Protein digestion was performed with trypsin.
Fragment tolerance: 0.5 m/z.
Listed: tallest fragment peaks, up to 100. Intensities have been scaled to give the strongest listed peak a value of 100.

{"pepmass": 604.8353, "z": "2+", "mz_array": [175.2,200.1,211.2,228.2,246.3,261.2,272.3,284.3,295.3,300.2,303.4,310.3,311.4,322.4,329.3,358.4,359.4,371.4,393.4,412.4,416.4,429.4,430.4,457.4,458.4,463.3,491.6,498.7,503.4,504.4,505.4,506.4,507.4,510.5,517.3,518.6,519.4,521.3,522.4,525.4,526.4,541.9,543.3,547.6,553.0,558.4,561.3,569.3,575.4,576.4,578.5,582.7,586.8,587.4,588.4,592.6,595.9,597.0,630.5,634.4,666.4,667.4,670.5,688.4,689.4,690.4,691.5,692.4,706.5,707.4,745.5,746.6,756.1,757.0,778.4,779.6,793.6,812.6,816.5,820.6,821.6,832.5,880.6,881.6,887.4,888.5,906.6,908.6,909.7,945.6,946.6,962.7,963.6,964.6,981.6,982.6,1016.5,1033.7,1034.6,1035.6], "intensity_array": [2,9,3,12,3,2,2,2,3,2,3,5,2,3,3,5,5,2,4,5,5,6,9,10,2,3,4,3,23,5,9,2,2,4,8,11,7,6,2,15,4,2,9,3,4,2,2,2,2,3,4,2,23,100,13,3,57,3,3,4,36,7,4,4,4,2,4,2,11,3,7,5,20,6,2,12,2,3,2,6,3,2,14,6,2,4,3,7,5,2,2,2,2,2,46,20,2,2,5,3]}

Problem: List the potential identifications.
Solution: NITTLYSLQR, probability 0.99

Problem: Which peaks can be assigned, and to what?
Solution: {"y_1 +R": 175.2, "y_3 +LQ": 416.4, "y_4 +S": 503.4, "y_5 +Y": 666.4, "y_6 +L": 779.6, "y_7 +T": 880.6, "y_8 +T": 981.6, "b_2 +NI": 228.2, "b_3 +T": 329.3, "b_4 +T": 430.4, "b_5 +L": 543.3, "b_6 +Y": 706.5, "b_7 +S": 793.6, "b_8 +L": 906.6, "b_9 +Q": 1034.6, "y_8-17": 964.6, "b_2-17": 211.2, "b_5-18": 525.4, "b_6-18": 688.4, "b_6-17": 689.4, "b_8-18": 888.5, "a_2": 200.1, "prec-18^2": 595.9, "y_4 M+1": 504.4, "y_5 M+1": 667.4, "b_6-17 M+1": 690.4, "b_6 M+1": 707.4, "y_7 M+1": 881.6, "y_8 M+1": 982.6, "b_9 M+1": 1035.6}

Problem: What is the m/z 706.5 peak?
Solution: The signal at m/z 706.5 is annotated b_6: the first 6 residues (NITTLY), charge 1+.

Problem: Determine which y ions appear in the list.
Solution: y1, y3, y4, y5, y6, y7 and y8.